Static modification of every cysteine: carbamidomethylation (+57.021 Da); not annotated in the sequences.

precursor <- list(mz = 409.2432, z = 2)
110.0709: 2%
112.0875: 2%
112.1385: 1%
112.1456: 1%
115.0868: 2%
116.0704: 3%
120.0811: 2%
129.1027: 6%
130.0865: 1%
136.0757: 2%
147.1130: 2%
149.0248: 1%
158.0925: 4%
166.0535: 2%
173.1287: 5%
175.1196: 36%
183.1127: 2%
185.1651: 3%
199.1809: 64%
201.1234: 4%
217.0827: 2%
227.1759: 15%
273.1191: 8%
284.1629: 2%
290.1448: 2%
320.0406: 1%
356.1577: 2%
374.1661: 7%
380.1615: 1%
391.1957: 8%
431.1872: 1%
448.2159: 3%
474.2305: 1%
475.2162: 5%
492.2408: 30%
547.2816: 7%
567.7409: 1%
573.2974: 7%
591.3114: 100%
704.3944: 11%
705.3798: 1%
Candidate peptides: {"LIVTTDR": "secure"}
Modified residues: none
Formula: C35H64N10O12
Theoretical neutral mass: 816.4705 Da
Intensity explained: 87%
Bonds covered: 6 of 6
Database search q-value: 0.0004
Protein: Phosphoribosylaminoimidazole-succinocarboxamide synthase (purC, S6A952)
Position in protein: 39-45
Residues the ladder does not order: none
Explained peaks:
y1: 175.12
y2: 290.14
y3: 391.20
y4: 492.24
y5: 591.31
y6: 704.39
b2: 227.18
y1-NH3: 158.09
y2-NH3: 273.12
y3-NH3: 374.17
y4-H2O: 474.23
y4-NH3: 475.22
y5-H2O: 573.30
a2: 199.18
int(VT-CO): 173.13
int(VT-H2O): 183.11
int(VT): 201.12
int(TD): 217.08
Imm-R-NH3: 112.09

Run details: Sample conditions: organism: Treponema pedis; material: cell pellet. The protease used was trypsin. Spectrometer: Q Exactive.